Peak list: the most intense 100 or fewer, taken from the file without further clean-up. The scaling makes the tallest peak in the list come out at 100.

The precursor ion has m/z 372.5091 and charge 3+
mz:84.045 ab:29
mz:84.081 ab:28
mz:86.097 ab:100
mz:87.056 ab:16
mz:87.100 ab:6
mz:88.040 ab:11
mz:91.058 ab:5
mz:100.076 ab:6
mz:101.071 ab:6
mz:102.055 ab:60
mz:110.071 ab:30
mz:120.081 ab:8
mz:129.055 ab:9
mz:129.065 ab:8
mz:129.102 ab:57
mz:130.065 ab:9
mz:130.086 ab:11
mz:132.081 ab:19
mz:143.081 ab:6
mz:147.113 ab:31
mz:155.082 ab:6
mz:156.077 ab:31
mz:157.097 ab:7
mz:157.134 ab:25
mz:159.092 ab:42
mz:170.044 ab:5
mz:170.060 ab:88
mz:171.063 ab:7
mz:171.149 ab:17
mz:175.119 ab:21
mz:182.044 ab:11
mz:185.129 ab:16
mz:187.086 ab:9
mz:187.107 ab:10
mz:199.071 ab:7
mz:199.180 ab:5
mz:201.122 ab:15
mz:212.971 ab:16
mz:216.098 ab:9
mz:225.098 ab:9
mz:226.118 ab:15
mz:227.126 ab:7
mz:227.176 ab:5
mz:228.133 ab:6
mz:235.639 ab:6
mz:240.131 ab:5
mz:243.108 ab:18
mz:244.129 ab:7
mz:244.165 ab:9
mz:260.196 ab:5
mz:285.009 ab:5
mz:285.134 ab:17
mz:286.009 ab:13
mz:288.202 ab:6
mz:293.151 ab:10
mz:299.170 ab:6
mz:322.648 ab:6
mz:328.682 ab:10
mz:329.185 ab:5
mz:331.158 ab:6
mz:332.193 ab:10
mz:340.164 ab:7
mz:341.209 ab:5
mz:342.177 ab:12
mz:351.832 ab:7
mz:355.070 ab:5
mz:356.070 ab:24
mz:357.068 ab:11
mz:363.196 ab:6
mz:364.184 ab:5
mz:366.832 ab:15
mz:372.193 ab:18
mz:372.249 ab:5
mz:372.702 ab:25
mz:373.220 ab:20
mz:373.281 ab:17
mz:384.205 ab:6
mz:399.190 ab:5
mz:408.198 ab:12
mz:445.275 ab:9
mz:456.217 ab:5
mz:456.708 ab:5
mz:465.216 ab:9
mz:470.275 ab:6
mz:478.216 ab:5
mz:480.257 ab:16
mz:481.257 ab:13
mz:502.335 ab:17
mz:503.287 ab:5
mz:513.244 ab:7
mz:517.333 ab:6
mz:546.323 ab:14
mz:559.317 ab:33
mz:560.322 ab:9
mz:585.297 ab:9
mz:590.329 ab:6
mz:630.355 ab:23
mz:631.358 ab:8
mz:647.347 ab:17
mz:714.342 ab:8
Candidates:
1. WNTEDKVSH	99%
Precursor mass error: +1.0 ppm | Explained intensity: 27% | Cleavage: one end was not made by the enzyme
Assignments:
* 84.045 = E-H2O immonium
* 84.081 = K-NH3 immonium
* 87.056 = N immonium
* 88.040 = D immonium
* 102.055 = E immonium
* 110.071 = H immonium
* 156.077 = y1
* 159.092 = W immonium
* 225.098 = y2-H2O
* 227.126 = y4-NH3 2+
* 235.639 = y4 2+
* 243.108 = y2
* 293.151 = y5 2+
* 342.177 = y3
* 366.832 = p-NH3 3+
* 399.190 = y7-H2O 2+
* 408.198 = y7 2+
* 456.217 = y8-H2O 2+
* 456.708 = y8-NH3 2+
* 465.216 = y8 2+
* 470.275 = y4
* 585.297 = y5
* 714.342 = y6

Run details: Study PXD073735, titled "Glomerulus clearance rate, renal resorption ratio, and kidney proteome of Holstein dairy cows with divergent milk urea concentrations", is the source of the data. Derived from Bos taurus. Sample conditions: strain: German Holstein; material: kidney cortex and medulla; medium: total mixed ration, 15% crude protein. enzyme=trypsin. Tandem mass spectra were obtained on Q Exactive HF.